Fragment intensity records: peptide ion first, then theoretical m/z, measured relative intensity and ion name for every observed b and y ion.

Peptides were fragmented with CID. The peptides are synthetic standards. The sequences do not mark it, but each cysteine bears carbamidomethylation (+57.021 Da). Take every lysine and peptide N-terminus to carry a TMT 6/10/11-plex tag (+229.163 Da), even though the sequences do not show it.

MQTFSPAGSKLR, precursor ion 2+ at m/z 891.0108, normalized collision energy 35
```text
361.21/2778 (b(1))
489.27/2778 (b(2))
590.32/2222 (b(3))
710.91/1111 (y(11)++)
737.39/3333 (b(4))
747.41/1666 (b(10)++)
789.51/1666 (y(5))
803.96/2222 (b(11)++)
824.42/4443 (b(5))
860.55/10000 (y(6))
957.60/7222 (y(7))
992.51/555 (b(7))
1044.64/5557 (y(8))
1136.56/555 (b(9))
1191.70/3333 (y(9))
1292.75/3333 (y(10))
1420.81/2222 (y(11))
1606.90/1666 (b(11))
```

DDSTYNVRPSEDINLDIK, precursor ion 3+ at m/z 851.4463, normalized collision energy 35
```text
345.20/400 (b(1))
376.28/1500 (y(1))
460.22/1500 (b(2))
472.80/400 (y(6)++)
489.36/3999 (y(2))
530.32/100 (y(7)++)
547.26/200 (b(3))
590.79/800 (b(8)++)
604.39/600 (y(3))
648.30/500 (b(4))
686.88/300 (y(10)++)
717.47/400 (y(4))
747.36/800 (b(11)++)
764.93/400 (y(11)++)
804.87/6602 (b(12)++)
811.37/800 (b(5))
814.46/700 (y(12)++)
831.51/1500 (y(5))
861.41/100 (b(13)++)
918.43/600 (b(14)++)
925.41/400 (b(6))
944.60/2800 (y(6))
953.02/100 (y(14)++)
974.98/300 (b(15)++)
1003.54/300 (y(15)++)
1024.48/600 (b(7))
1032.49/10000 (b(16)++)
1047.06/3601 (y(16)++)
1059.62/500 (y(7))
1089.03/700 (b(17)++)
1104.57/1200 (y(17)++)
1180.58/300 (b(8))
1372.75/700 (y(10))
1528.85/200 (y(11))
1608.73/100 (b(12))
```

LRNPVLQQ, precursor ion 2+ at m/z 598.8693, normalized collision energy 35
```text
275.14/300 (y(2))
343.25/400 (b(1))
355.73/200 (b(4)++)
388.22/300 (y(3))
405.26/1100 (b(5)++)
427.75/100 (y(7)++)
461.81/2400 (b(6)++)
487.29/200 (y(4))
499.36/800 (b(2))
525.83/10000 (b(7)++)
584.34/1700 (y(5))
613.40/900 (b(3))
698.38/100 (y(6))
710.45/100 (b(4))
809.52/1600 (b(5))
854.48/400 (y(7))
922.60/2600 (b(6))
1050.66/1000 (b(7))
```

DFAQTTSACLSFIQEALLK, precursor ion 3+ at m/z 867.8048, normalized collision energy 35
```text
345.20/152 (b(1))
376.28/10000 (y(1))
465.79/152 (y(6)++)
489.36/6513 (y(2))
492.27/606 (b(2))
563.30/606 (b(3))
595.87/152 (y(8)++)
602.44/3180 (y(3))
639.39/606 (y(9)++)
673.48/2424 (y(4))
691.36/909 (b(4))
695.93/303 (y(10)++)
775.94/606 (y(11)++)
792.41/1060 (b(5))
802.52/1364 (y(5))
811.46/1212 (y(12)++)
854.98/303 (y(13)++)
893.46/1212 (b(6))
905.50/152 (y(14)++)
930.58/1514 (y(6))
956.03/303 (y(15)++)
980.49/606 (b(7))
1043.67/1060 (y(7))
1051.53/1364 (b(8))
1055.57/303 (y(17)++)
1129.11/454 (y(18)++)
1190.73/606 (y(8))
1211.56/454 (b(9))
1277.77/454 (y(9))
1324.64/1060 (b(10))
1390.85/152 (y(10))
1411.67/454 (b(11))
1558.74/454 (b(12))
1671.82/757 (b(13))
```

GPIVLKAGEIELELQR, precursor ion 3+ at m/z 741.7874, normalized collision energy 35
```text
287.19/1100 (b(1))
303.18/200 (y(2))
416.26/2900 (y(3))
497.33/1000 (b(3))
533.87/6401 (b(6)++)
545.30/1100 (y(4))
569.39/3401 (b(7)++)
596.40/1801 (b(4))
597.90/2000 (b(8)++)
658.39/3401 (y(5))
662.42/6401 (b(9)++)
709.48/1200 (b(5))
718.97/2100 (b(10)++)
757.94/800 (y(11)++)
783.49/10000 (b(11)++)
787.43/1100 (y(6))
814.48/2600 (y(12)++)
840.03/4199 (b(12)++)
864.02/1801 (y(13)++)
900.51/2600 (y(7))
904.55/8799 (b(13)++)
920.56/200 (y(14)++)
961.09/2000 (b(14)++)
969.09/6001 (y(15)++)
1025.12/3501 (b(15)++)
1029.56/600 (y(8))
1086.58/1899 (y(9))
1137.78/100 (b(7))
1157.62/1899 (y(10))
1436.92/100 (b(10))
1514.87/100 (y(11))
```